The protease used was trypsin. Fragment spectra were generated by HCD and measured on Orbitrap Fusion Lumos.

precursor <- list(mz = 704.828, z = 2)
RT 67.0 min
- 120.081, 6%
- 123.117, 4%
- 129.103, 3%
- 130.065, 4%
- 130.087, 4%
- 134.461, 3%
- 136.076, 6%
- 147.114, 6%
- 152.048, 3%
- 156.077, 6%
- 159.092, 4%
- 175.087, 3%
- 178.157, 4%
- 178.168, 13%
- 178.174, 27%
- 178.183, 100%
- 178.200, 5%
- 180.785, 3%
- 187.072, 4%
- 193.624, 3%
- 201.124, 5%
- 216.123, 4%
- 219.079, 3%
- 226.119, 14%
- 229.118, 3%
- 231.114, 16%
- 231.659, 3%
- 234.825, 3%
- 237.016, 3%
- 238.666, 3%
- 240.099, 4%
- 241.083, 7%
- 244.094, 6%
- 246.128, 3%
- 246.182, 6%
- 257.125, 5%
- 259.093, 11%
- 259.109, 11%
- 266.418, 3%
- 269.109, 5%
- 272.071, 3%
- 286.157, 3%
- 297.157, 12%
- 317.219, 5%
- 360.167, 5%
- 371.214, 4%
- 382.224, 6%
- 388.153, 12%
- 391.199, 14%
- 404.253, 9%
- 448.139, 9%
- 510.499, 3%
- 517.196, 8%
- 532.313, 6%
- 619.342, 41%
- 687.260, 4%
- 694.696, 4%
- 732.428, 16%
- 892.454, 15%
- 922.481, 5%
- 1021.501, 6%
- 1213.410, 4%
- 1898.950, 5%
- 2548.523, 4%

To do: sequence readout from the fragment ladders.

Precursor record: m/z 704.828 | charge 2+ | neutral mass 1407.641 Da.

y ladder as read from the C-terminus, with water plus a proton (19.018) as the base:
y1 147.114: +128.096 = K
y2 246.182: +99.068 = V
y3 317.219: +71.037 = A
y4 404.253: +87.034 = S
y5 532.313: +128.060 = Q
y6 619.342: +87.029 = S
y7 732.428: +113.086 = L/I
y8 892.454: +160.026 = C(+57.02)
y9 1021.501: +129.047 = E
Subtract the last y ion from the whole peptide (MH+): 387.15 = residues left unassigned

b ions, from the N-terminus, starting at a proton (1.007):
b2 259.109: +258.102 = a mass that would fit E + E
b3 388.153: +129.044 = E
b4 517.196: +129.043 = E

Together the steps give [258.102]EEC(+57.02)LSQSAVK, with each open stretch written as its mass. Mass does not tell L from I, so L stands for either.

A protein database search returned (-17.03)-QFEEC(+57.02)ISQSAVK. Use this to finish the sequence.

The gap of 258.102 is (-17.03)-QF, calculated 258.100.
Peptide mass: 1407.634 Da (calculated).

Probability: 99%
Assigned peaks:
147.114 y1
246.182 y2
317.219 y3
404.253 y4
532.313 y5
619.342 y6
732.428 y7
892.454 y8
1021.501 y9
259.109 b2
388.153 b3
517.196 b4
129.103 y1-H2O
130.087 y1-NH3
231.114 a2
120.081 Imm-F